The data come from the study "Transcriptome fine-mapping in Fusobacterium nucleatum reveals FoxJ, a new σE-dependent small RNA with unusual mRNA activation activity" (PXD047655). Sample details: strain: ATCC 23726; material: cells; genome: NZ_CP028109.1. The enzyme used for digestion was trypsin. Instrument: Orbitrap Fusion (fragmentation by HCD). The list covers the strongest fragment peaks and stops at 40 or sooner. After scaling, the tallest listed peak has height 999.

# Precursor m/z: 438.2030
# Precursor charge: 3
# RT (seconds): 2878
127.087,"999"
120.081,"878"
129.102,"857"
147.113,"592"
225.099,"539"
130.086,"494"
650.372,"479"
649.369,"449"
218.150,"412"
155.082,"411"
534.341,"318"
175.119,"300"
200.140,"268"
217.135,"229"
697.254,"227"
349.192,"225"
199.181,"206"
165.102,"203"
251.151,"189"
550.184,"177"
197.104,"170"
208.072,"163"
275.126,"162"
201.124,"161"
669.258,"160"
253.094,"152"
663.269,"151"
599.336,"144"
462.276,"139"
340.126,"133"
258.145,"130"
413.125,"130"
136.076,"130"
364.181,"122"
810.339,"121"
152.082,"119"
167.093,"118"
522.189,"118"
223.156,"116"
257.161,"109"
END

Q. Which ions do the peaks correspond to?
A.
147.113 y1+ +K
218.150 y2+ +A
349.192 y3+ +M
462.276 y4+ +L
599.336 y5+ +H
155.082 b2+ +GP
129.102 y1-H2O+
130.086 y1-NH3+
200.140 y2-H2O+
201.124 y2-NH3+
127.087 a2+
413.125 int. C[Carbamidomethyl]DH
550.184 int. C[Carbamidomethyl]DHH
120.081 imm(F)

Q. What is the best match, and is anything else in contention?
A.
1. GPFC[Carbamidomethyl]DHHLMAK	firm, 99%

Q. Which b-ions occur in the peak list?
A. b2.

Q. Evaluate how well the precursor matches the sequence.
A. With a calculated m/z of 438.2024, the error comes to +1.5 ppm.

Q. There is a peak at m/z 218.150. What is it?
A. At m/z 218.150 the ion is y2+, which denotes the last 2 residues (AK), charge 1+.

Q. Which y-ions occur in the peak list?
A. y1, y2, y3, y4 and y5.